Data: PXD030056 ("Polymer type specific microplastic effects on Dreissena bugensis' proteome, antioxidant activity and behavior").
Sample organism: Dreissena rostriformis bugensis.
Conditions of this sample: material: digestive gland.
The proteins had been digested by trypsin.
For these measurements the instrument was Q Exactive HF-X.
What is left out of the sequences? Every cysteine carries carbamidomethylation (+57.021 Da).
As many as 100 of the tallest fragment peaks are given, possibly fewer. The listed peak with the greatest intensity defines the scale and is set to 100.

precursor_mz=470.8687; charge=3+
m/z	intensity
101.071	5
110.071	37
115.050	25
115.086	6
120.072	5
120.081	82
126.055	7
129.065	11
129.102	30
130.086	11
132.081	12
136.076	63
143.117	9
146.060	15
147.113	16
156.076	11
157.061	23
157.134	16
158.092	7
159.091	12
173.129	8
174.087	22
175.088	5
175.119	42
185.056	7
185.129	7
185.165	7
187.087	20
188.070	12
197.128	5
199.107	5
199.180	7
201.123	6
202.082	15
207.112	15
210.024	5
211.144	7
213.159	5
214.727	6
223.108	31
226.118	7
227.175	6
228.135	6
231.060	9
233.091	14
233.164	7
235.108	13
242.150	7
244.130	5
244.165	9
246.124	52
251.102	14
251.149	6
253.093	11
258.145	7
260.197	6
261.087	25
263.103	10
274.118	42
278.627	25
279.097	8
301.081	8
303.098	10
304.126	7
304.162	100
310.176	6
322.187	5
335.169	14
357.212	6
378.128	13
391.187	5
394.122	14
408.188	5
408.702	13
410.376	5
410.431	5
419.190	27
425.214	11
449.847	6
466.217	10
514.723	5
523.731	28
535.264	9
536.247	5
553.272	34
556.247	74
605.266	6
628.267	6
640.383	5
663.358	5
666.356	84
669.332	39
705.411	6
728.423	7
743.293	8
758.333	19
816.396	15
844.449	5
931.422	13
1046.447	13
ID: NSYDDFLHDER
ID confidence: firm
Modifications: none | Chemical formula: C60H83N17O23 | Calculated monoisotopic mass: 1409.5848 Da | Precursor mass error: -0.4 ppm | Order taken from the database: N1-S2
Peak annotations: imm(H) at 110.071, imm(F) at 120.081, imm(Y) at 136.076, y1-NH3+ at 158.092, a2+ at 174.087, y1+ at 175.119, b2-NH3+ at 185.056, b2+ at 202.082, int(SY-CO) at 223.108, int(DD) at 231.060, int(SY-H2O) at 233.091, int(DF-CO) at 235.108, int(SY) at 251.102, int(LH) at 251.149, int(HD) at 253.093, int(DF) at 263.103, y4++ at 278.627, int(YD) at 279.097, y2+ at 304.162, y5++ at 335.169, int(DDF) at 378.128, int(YDD) at 394.122, y6++ at 408.702, y3+ at 419.190, y7++ at 466.217, y8-H2O++ at 514.723, y8++ at 523.731, y4+ at 556.247, y9++ at 605.266, y5+ at 669.332, y6+ at 816.396, y7+ at 931.422, y8+ at 1046.447